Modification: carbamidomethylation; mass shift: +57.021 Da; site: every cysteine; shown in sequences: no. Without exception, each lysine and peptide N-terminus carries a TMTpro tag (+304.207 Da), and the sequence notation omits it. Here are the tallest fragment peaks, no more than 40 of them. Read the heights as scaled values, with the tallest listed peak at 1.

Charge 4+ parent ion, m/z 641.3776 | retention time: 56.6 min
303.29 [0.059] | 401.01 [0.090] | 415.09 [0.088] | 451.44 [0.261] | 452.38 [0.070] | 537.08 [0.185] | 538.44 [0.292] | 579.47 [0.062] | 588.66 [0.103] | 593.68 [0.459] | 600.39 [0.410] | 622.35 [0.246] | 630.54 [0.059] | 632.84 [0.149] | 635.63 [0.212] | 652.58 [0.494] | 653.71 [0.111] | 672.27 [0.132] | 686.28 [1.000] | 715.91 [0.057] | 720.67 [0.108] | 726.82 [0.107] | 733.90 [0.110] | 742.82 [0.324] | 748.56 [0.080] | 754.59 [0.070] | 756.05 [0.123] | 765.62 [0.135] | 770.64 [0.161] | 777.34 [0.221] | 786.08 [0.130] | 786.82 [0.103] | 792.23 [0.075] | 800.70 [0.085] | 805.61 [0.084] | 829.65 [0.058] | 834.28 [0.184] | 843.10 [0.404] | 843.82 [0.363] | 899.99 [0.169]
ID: RPTVEQGLGQLSNLLNSK [99%]
Monoisotopic mass: 2561.4786 Da | Matched intensity: 60% | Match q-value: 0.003 | Protein match: Plexin-B1 (Plxnb1, Q8CJH3) | Position in protein: 1580-1597 | Residues the ladder does not order: R1-G7
Fragment ions:
303.29 [0.059] unknown | 401.01 [0.090] unknown | 415.09 [0.088] unknown | 451.44 [0.261] y(1) | 452.38 [0.070] y(1) 13C | 537.08 [0.185] b(7)++ | 538.44 [0.292] y(2) | 579.47 [0.062] unknown | 588.66 [0.103] unknown | 593.68 [0.459] b(8)++ | 600.39 [0.410] unknown | 622.35 [0.246] b(9)++ | 630.54 [0.059] unknown | 632.84 [0.149] unknown | 635.63 [0.212] unknown | 652.58 [0.494] y(3) | 653.71 [0.111] y(3) 13C | 672.27 [0.132] unknown | 686.28 [1.000] b(10)++ | 715.91 [0.057] unknown | 720.67 [0.108] unknown | 726.82 [0.107] unknown | 733.90 [0.110] unknown | 742.82 [0.324] b(11)++ | 748.56 [0.080] y(4)-NH3 | 754.59 [0.070] unknown | 756.05 [0.123] unknown | 765.62 [0.135] y(4) | 770.64 [0.161] unknown | 777.34 [0.221] unknown | 786.08 [0.130] b(12)++ | 786.82 [0.103] unknown | 792.23 [0.075] unknown | 800.70 [0.085] unknown | 805.61 [0.084] unknown | 829.65 [0.058] y(13)-H2O++ | 834.28 [0.184] b(13)-H2O++ | 843.10 [0.404] b(13)++ | 843.82 [0.363] unknown | 899.99 [0.169] b(14)++

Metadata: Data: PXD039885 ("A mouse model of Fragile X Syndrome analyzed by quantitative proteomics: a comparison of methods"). Taxon: Mus musculus. The sample: material: cerebellum; tmt mix: wild type and Fmr1 knockout. Protein digestion was performed with trypsin. Run on Orbitrap Eclipse, fragmented with HCD. MS2 resolution: low (0.5 m/z tolerance).